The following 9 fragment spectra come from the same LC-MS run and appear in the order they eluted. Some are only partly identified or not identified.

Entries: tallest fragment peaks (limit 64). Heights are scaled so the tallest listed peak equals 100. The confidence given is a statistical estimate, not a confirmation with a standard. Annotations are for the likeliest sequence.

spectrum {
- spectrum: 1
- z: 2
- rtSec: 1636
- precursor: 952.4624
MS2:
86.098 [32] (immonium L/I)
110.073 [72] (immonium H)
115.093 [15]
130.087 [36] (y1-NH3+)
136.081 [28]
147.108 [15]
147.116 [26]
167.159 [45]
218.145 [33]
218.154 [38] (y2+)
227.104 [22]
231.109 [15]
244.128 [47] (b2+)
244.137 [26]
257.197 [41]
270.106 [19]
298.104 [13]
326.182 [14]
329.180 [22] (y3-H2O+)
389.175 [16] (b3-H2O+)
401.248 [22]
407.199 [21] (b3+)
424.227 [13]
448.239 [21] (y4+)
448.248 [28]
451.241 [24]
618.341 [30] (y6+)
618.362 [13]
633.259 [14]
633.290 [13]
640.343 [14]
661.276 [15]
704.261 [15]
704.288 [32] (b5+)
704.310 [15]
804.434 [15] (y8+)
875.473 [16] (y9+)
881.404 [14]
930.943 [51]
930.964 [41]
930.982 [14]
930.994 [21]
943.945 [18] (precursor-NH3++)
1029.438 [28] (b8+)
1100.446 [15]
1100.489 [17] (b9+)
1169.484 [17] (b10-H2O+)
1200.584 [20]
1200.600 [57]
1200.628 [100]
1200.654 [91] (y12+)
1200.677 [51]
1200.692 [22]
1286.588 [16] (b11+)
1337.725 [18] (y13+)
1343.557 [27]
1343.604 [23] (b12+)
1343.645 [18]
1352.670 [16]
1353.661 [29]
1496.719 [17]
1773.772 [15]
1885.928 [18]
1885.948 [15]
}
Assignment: (carb)-VTYC(cam)HPEVASVGITEAK (70%)

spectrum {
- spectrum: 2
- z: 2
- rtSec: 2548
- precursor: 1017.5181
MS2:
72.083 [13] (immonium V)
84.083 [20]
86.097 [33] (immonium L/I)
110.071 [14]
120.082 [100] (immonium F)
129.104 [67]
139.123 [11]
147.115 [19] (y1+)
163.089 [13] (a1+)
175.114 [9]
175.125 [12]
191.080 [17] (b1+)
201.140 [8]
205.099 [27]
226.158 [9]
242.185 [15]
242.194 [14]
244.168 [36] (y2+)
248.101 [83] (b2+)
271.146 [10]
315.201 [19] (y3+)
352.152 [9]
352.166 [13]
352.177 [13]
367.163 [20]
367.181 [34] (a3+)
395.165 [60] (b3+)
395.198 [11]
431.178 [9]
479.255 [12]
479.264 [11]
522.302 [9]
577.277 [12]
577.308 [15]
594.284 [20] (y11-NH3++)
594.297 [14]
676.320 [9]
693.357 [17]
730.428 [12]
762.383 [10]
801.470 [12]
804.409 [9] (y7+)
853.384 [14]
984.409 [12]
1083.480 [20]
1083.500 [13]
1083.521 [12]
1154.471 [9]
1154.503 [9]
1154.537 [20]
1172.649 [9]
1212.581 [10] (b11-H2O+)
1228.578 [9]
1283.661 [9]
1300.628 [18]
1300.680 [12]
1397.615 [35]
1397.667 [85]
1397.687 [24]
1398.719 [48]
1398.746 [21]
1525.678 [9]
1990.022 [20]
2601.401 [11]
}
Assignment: (carb)-FGFIKPPADVDVC(cam)MVAPK (40%)

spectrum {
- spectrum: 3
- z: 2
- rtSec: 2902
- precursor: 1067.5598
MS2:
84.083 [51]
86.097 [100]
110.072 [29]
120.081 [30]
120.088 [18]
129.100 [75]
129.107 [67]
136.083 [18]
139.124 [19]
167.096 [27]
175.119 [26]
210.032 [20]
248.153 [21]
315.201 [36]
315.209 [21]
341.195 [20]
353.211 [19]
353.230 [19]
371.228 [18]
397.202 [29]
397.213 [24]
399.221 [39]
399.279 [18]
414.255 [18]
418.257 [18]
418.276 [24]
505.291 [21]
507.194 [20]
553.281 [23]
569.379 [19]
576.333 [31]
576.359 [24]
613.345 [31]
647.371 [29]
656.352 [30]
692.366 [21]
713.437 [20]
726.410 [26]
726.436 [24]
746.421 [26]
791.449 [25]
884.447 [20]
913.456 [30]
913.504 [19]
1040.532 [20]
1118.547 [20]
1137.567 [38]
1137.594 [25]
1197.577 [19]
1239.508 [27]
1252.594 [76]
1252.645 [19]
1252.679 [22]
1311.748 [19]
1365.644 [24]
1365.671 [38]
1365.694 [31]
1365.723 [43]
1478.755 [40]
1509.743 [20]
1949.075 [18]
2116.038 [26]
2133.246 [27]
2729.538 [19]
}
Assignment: unidentified

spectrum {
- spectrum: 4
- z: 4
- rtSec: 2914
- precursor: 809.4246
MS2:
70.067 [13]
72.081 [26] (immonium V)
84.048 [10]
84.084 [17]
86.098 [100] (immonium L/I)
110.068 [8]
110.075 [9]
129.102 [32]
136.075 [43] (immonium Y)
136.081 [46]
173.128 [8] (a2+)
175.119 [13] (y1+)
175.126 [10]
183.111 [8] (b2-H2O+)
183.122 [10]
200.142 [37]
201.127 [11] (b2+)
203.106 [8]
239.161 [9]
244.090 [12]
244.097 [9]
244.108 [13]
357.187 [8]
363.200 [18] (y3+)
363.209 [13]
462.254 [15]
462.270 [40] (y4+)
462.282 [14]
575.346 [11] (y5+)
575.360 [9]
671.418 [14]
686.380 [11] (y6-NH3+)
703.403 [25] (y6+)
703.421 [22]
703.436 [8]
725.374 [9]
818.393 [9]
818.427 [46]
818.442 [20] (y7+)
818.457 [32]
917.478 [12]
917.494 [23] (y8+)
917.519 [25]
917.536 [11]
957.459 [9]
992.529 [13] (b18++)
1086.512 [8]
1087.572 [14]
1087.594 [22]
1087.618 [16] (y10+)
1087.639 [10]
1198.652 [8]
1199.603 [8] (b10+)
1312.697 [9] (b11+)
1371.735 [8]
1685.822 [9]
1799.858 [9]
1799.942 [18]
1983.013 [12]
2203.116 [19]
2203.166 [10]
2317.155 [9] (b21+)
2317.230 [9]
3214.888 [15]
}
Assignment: ISEDIERDKILTAEDALAYGLVDQIVSTR picked at isotope +1 (90%)
Modifications: none
Explained intensity: 38%
Bonds covered: 12 of 28
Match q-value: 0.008
Protein: ATP-dependent Clp protease proteolytic subunit (clpP, A0ABM9GT19)

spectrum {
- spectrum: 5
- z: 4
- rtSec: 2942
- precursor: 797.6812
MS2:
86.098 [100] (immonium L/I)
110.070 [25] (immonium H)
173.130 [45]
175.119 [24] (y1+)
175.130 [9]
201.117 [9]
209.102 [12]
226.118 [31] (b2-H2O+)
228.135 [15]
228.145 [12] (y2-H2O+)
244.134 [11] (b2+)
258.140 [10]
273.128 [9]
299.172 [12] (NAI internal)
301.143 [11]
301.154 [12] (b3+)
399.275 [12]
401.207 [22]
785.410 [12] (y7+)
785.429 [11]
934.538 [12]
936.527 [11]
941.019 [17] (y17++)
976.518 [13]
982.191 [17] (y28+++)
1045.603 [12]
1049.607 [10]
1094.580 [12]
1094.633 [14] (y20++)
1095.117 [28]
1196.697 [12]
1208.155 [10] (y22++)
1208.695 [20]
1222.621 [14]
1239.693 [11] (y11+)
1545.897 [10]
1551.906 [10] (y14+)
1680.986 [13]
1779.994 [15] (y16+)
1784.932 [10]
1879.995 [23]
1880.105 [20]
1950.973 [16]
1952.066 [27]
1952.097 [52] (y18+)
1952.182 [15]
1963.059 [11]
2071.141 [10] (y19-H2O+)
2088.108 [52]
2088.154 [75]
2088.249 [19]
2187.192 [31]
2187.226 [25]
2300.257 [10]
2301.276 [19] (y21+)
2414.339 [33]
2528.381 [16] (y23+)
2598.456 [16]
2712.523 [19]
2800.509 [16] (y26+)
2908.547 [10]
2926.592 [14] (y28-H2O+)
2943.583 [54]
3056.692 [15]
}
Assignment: (carb)-SLGSSNAINIVHATVEALKGLQRPEEIAAR (35%)

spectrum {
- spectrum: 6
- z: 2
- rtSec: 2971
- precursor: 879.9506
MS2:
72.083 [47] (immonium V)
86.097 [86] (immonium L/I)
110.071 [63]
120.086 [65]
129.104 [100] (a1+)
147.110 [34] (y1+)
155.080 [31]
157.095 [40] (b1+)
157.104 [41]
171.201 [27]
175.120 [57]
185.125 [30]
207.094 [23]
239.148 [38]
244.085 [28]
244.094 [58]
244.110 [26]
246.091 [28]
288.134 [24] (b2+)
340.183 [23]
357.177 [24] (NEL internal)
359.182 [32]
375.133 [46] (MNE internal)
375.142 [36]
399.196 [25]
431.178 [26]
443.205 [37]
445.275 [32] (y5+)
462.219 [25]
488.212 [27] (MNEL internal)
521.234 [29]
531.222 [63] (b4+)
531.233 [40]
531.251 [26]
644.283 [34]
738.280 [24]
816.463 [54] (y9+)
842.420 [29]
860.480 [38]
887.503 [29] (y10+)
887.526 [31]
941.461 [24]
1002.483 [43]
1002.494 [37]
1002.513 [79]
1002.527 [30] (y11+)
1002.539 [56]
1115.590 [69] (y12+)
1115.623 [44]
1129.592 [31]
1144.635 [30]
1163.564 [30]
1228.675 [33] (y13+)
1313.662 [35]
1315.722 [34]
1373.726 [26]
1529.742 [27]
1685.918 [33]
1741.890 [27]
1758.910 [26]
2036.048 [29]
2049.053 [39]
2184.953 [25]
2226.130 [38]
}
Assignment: (carb)-LMNELLDASNGLGAAVK (85%)
Modifications: carbamylation on the N-terminus
Explained intensity: 31%
Bonds covered: 9 of 16
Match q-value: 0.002
Protein: Small ribosomal subunit protein uS7 (rpsG, A0ABM9GTD9)

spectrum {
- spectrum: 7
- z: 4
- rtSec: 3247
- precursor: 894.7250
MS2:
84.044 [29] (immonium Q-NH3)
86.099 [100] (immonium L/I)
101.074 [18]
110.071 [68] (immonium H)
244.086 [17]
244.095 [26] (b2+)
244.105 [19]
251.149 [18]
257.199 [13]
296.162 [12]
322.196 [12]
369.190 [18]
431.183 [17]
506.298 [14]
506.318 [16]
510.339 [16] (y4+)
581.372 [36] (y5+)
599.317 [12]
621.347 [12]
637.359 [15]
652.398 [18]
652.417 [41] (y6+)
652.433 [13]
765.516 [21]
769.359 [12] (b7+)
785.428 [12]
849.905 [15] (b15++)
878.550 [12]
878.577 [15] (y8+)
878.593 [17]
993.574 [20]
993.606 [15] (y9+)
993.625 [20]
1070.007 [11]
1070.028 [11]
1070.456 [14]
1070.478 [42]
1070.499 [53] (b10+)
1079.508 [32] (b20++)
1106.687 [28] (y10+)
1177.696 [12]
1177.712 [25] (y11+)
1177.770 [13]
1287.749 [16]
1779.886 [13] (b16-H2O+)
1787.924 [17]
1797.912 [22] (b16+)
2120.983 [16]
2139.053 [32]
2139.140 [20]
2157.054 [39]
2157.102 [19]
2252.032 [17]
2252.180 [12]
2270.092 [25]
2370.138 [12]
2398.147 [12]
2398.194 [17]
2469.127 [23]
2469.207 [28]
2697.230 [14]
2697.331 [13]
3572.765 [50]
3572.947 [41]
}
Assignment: DQLGAFHSVDPDRIFVTN(deam)GSLQALDLLAAHLLK (85%)
Modifications: deamidation on N18
Explained intensity: 38%
Bonds covered: 13 of 32
Protein: Aminotransferase class I/classII large domain-containing protein (SGL43_02451, A0ABN8UYR5)

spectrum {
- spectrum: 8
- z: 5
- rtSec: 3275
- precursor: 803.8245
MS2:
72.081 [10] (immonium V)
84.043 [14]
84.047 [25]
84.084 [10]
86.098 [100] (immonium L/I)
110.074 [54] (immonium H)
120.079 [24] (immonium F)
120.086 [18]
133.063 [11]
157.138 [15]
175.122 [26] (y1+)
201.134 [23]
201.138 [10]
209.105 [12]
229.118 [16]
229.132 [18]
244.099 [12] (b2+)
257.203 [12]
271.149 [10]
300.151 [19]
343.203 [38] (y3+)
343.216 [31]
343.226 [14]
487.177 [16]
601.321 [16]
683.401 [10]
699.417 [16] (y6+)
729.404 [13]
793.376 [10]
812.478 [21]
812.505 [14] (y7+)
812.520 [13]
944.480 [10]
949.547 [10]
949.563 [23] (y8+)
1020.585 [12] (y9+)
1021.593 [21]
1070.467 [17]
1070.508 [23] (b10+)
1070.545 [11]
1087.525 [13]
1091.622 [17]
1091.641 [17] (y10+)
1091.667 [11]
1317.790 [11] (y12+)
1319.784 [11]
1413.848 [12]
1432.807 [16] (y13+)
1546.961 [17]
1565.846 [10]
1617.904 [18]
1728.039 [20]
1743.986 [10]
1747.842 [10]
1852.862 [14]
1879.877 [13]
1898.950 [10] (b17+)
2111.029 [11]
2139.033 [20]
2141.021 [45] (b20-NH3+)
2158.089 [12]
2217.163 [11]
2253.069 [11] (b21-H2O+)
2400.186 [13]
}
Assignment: DQLGAFHSVDPDRIFVTN(deam)GSLQALDLLAAHLLKDAPR (55%); or DQLGAFHSVDPDRIFVTNGSLQALDLLAAHLLKDAPR picked at isotope +1 (30%)
Protein: Aminotransferase class I/classII large domain-containing protein (SGL43_02451, A0ABN8UYR5)

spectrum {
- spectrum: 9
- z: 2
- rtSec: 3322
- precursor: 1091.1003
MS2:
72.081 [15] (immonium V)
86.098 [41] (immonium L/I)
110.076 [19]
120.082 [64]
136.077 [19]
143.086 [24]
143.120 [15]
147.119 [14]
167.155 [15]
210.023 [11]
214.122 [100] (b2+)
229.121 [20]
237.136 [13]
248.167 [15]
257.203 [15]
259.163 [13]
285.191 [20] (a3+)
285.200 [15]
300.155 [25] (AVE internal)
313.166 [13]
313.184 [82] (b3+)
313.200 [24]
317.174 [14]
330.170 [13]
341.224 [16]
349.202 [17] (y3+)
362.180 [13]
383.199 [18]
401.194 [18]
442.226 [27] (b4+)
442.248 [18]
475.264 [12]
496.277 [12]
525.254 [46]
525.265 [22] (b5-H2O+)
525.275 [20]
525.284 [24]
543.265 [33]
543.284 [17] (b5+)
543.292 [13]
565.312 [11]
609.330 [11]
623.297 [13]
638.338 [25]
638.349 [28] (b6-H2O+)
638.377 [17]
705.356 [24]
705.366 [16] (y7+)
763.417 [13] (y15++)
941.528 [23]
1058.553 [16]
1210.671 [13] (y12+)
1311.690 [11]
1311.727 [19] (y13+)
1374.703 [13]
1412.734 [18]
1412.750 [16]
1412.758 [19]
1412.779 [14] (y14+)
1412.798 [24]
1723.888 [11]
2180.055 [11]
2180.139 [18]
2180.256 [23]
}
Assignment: (carb)-VAVETLITTGLVHVAGEVTTK (40%)

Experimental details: The sample under study is from Streptomyces globisporus. Protease for the digest: trypsin. Acquisition instrument: TripleTOF 5600.